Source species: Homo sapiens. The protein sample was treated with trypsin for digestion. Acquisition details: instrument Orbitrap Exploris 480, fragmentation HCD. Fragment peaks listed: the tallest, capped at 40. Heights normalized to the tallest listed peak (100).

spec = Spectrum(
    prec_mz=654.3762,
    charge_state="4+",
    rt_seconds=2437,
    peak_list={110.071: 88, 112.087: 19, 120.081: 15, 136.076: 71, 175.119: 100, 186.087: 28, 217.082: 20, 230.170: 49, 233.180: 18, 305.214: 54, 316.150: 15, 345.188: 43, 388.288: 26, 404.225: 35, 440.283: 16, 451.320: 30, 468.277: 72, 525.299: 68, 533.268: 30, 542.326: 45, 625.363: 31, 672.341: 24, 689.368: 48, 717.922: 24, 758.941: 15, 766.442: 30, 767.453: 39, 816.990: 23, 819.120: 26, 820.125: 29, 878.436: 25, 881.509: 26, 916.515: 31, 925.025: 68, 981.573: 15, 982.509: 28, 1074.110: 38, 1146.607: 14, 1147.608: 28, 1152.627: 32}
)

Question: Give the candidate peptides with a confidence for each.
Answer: [TMTpro]-YGQISEVVVVK[TMTpro]DRETQR, secure

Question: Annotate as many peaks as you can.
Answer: y1 175.12 | b1 468.28 | immonium Y 136.08 | y13++ 925.03 | b2 525.30 | tag ion 305.21 | y5 689.37 | y5++ 345.19 | y10++ 767.45 | y16++ 1074.11 | y3 404.23 | a3 625.36 | y13-NH3++ 916.52 | y4 533.27 | b4 766.44 | int(GQ) 186.09 | b6 982.51 | y12++ 881.51 | y9++ 717.92 | y5-NH3 672.34 | y11++ 816.99 | int(SE) 217.08 | immonium R-NH3 112.09 | a1 440.28 | int(SEV) 316.15 | y14++ 981.57 | y10-NH3++ 758.94

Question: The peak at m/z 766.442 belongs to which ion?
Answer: The peak at m/z 766.442 comes from b4, that is, the first 4 residues (YGQI), charge 1+.

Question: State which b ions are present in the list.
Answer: b1, b2, b4 and b6.

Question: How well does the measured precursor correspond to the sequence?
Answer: Using the theoretical m/z of 654.3757, one obtains an error of +0.8 ppm.

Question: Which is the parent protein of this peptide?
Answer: Cold-inducible RNA-binding protein (CIRBP, Q14011), residues 29 to 45.